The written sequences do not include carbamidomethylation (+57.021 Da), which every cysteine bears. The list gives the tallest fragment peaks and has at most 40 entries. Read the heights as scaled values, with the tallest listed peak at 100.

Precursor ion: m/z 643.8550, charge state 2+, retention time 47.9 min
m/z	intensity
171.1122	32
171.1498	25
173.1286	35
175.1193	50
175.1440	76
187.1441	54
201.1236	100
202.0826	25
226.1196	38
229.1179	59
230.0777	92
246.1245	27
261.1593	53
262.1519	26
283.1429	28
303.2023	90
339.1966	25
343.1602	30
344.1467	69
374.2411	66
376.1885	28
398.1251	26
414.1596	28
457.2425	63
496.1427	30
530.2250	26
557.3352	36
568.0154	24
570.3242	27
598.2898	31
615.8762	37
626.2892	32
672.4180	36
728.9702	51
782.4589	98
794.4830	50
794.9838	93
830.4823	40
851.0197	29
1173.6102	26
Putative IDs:
- LDDLFLIFYK (near certain)
Precursor mass error: -0.3 ppm; Matched intensity: 26%; Cleavages seen: 5 of 9; From protein: Serine/threonine-protein phosphatase with EF-hands (PPEF1, M3XV16); Location: 187-196
Marked peaks:
mz,ion
201.1236,a2
344.1467,b3
374.2411,internal-LFL
457.2425,y3
229.1179,b2
830.4823,b7
376.1885,internal-DLF
570.3242,y4
1173.6102,y9

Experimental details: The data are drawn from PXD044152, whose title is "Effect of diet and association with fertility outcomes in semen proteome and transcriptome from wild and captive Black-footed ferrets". Organism(s): Mustela nigripes. Protease used: trypsin.